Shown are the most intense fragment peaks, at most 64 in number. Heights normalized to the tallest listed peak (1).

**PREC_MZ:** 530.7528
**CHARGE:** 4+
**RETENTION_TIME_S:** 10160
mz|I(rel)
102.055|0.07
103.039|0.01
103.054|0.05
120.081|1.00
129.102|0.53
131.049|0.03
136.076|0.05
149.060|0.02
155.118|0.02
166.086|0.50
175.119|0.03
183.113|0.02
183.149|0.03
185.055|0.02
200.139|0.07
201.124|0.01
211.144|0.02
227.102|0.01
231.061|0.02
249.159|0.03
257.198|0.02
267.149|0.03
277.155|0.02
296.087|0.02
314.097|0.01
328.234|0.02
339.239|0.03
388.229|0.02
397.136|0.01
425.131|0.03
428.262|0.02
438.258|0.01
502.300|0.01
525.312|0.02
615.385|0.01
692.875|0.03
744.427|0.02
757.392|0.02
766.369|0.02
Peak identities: 166.086 -> y1 +F | 200.139 -> b2 +AK | 328.234 -> b3 +K | 183.113 -> b2-NH3 | 692.875 -> b12-H3PO4^2+ | 757.392 -> b13-H3PO4^2+ | 183.149 -> PI-CO internal | 211.144 -> PI internal | 231.061 -> DD internal | 249.159 -> YL-CO internal | 257.198 -> KK internal | 277.155 -> YL internal | 339.239 -> KPI internal | 502.300 -> PIKY internal | 615.385 -> PIKYL internal | 744.427 -> PIKYLE internal | 102.055 -> E immonium | 120.081 -> F immonium | 136.076 -> Y immonium
Suggested sequence: AKKPIKYLEES[Phospho]DEDDLF (confidence 0.70); or AKKPIKY[Phospho]LEESDEDDLF (confidence 0.15)
Protein match: DNA topoisomerase 2-alpha (TOP2A, P11388) | Position in protein: 1515-1531 | Protein's organism: Homo sapiens | Measured neutral mass: 2118.982 Da

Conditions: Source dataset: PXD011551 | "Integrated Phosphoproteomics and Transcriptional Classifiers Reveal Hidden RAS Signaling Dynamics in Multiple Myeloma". The sample originates from Homo sapiens. Sample conditions: health: multiple myeloma; strain: AMO-1; extract: phosphopeptide enrichment (Fe3+-IMAC). The enzyme used for digestion was trypsin. Precursors were fragmented using HCD; instrument: Q Exactive Plus.